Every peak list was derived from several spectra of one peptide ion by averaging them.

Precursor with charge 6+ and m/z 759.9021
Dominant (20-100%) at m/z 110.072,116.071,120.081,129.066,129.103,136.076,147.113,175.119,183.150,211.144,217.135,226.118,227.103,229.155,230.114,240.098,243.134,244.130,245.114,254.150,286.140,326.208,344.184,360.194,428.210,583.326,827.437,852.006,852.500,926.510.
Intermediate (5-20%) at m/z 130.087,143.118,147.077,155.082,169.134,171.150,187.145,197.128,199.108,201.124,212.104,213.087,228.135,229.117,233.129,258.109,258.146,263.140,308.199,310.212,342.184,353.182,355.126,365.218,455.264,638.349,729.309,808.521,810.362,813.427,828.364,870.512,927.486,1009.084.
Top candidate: E(pyro)QLEDNVVLGTLM(ox)LEQDEVDGLVSGAVHTTANTIRPPLQLIK
Reliability: 60%
Alternative assignments: none
Fragment matches:
* 240.098 = b2
* 110.072 = Imm-H
* 129.103 = y1-H2O
* 852.500 = y15 2+ isotope
* 147.113 = y1
* 852.006 = y15 2+
* 1009.084 = y19 2+
* 810.362 = b7
* 353.182 = b3
* 130.087 = y1-NH3
* 212.104 = a2
* 187.145 = y3 2+
* 808.521 = y7

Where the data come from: The analysed material came from Escherichia coli. Fragmented using HCD.